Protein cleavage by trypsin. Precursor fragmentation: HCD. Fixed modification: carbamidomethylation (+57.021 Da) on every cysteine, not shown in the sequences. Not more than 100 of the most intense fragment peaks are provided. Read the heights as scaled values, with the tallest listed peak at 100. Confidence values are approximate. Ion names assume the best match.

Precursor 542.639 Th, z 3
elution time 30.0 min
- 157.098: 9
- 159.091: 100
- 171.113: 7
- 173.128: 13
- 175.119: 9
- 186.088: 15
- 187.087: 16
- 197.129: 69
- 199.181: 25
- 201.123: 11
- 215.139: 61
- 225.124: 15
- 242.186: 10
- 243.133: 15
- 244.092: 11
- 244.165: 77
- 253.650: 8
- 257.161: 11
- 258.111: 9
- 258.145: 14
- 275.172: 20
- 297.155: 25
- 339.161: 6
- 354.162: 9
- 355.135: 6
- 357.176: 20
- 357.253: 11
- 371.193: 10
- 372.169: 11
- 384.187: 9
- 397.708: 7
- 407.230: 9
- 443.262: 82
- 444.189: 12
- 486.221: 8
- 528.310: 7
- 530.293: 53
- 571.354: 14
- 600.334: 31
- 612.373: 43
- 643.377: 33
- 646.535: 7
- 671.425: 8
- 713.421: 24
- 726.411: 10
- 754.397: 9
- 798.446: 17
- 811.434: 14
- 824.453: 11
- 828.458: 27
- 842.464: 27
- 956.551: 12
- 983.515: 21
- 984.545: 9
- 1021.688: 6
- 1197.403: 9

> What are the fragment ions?
275.17 is y2; 443.26 is y4; 530.29 is y5; 643.38 is y6; 828.46 is y8; 242.19 is b2; 612.37 is b6; 798.45 is b7; 257.16 is y2-H2O; 258.15 is y2-NH3; 811.43 is y8-NH3; 258.11 is int GEA; 297.16 is int PAQ; 371.19 is int IGEA; 372.17 is int WGQ; 384.19 is int SPAQ; 444.19 is int GEAW; 159.09 is W immonium

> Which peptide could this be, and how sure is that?
KLIGEAWGQLSPAQK
Estimated confidence: 0.99

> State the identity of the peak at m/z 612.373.
That's b6 at m/z 612.373, in other words the first 6 residues (KLIGEA), charge 1+.

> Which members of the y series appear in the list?
y2, y4, y5, y6 and y8.